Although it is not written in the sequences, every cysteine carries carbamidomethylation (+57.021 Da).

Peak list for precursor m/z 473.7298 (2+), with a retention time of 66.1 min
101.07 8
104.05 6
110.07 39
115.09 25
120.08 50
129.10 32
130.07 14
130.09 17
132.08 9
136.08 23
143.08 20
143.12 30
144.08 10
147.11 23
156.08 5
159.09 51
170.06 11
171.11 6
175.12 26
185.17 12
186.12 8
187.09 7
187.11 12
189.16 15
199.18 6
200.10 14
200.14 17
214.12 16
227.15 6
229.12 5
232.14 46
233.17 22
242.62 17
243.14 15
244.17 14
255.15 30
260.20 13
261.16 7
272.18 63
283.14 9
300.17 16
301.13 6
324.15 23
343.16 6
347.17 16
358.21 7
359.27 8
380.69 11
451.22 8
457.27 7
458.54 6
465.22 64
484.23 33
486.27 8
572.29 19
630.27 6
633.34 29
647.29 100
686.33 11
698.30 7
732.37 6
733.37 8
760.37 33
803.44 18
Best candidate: WLYHDGR, probability 98%
Modifications: none | Formula: C44H59N13O11 | Calculated monoisotopic mass: 945.4457 Da | Precursor error: -0.7 ppm | Backbone bonds with an ion: 6 of 6 | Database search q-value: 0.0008 | Order not fixed by the main ion series: none
Assignments:
ion	m/z
y5	647.29
prec-NH3++	465.22
a2	272.18
imm. W	159.09
y2	232.14
imm. H	110.07
y6	760.37
y4	484.23
y1	175.12
y5++	324.15
imm. Y	136.08
y4++	242.62
b2	300.17
y3	347.17
y6++	380.69
int. YH	301.13
y5-NH3	630.27

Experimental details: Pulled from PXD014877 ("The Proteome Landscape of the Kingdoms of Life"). Experimental condition: organism: Gallus gallus; fraction: high-pH fraction 7. Digested with trypsin. MS/MS on Q Exactive, fragmentation by HCD.